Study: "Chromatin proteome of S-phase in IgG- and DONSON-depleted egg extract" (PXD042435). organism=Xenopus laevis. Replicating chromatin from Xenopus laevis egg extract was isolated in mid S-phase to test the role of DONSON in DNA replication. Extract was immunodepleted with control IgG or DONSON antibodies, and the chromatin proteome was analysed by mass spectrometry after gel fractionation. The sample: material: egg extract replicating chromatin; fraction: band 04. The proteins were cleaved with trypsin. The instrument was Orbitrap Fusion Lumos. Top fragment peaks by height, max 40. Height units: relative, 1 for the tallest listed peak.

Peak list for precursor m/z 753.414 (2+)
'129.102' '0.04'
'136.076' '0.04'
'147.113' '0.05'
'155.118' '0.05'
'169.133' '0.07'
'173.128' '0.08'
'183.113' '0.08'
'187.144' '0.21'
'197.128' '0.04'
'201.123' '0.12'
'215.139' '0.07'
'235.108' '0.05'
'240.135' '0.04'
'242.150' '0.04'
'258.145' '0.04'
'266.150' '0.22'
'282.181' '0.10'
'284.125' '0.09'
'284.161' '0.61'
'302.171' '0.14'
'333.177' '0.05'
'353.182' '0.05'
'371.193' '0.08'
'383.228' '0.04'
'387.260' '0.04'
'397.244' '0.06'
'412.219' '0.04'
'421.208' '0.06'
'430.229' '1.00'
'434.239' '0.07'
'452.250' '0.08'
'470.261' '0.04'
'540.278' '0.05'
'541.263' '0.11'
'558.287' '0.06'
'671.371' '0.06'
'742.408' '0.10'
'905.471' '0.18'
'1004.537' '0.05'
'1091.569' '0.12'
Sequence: LSTISVYALQPGEK (prob. 0.99)
Calculated mass: 1504.8137 Da; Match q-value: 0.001; Observed mass: 1504.813 Da; Residues whose order the peaks leave open: L1-S2, G12-E13
Annotated peaks: 129.102 y1-H2O, 136.076 immonium Y, 147.113 y1, 173.128 a2, 183.113 b2-H2O, 187.144 int. TI-CO, 197.128 int. TI-H2O, 201.123 b2, 215.139 int. TI, 235.108 int. YA, 242.150 int. LQ, 258.145 y2-H2O, 284.125 int. PGE, 284.161 b3-H2O, 302.171 b3, 333.177 y3, 397.244 b4-H2O, 412.219 y4-H2O, 421.208 int. SVYA, 430.229 y4, 540.278 y5-H2O, 541.263 y5-NH3, 558.287 y5, 671.371 y6, 742.408 y7, 905.471 y8, 1004.537 y9, 1091.569 y10